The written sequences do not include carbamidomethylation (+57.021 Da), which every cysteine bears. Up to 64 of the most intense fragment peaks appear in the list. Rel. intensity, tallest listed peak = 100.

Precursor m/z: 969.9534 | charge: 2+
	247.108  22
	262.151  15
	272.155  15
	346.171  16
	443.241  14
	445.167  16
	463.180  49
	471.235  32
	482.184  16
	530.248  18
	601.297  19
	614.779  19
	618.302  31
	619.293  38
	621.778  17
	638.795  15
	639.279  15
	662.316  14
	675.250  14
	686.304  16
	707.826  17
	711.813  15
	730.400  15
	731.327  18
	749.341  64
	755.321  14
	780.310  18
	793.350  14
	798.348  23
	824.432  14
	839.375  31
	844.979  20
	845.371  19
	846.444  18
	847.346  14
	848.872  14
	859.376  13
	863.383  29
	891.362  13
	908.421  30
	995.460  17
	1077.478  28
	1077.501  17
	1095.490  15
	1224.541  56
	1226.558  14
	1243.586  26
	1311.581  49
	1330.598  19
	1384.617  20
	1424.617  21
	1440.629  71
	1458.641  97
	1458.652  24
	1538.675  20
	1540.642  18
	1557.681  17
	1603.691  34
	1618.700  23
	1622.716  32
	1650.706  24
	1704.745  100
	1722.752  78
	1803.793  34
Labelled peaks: 471.235 [b4]; 618.302 [b5 +F]; 749.341 [b6 +M]; 1095.490 [b10]; 621.778 [b11^2+ +F]; 1458.641 [b13 +SE]; 1722.752 [b15 +YT]; 731.327 [b6-H2O]; 1077.478 [b10-H2O]; 1224.541 [b11-H2O]; 1311.581 [b12-H2O]; 1440.629 [b13-H2O]; 1603.691 [b14-H2O]; 1704.745 [b15-H2O]; 1803.793 [b16-H2O]; 443.241 [a4]
Proposed peptide: SVFHFMGTSTFSEYTVV (confidence 0.90)
Modified residues: none; Calculated mass: 1937.8870 Da; Mass error: +2.7 ppm; Explained intensity: 44%; Backbone bonds with an ion: 7 of 16; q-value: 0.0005; From protein: Alcohol dehydrogenase class-3 (Adh5, P28474); Observed mass: 1937.892 Da; Specificity: one end was not made by the enzyme; Order taken from the database: S1-H4, G7-T10, S12-E13, Y14-T15

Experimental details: In terms of species, the sample is from Mus musculus. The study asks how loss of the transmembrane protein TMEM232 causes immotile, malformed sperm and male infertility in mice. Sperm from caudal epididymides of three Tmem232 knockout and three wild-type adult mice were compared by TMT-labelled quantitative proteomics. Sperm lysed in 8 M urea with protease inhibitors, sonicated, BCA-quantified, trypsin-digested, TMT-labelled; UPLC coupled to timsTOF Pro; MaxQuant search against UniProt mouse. Conditions of this sample: material: sperm from caudal epididymis; time: 8 weeks old; multiplexed genotypes: Tmem232 knockout and wild type. Digestion enzyme: trypsin. Spectrometer: timsTOF Pro. Where isotope peaks gave a fragment's charge, it was converted to its singly charged m/z.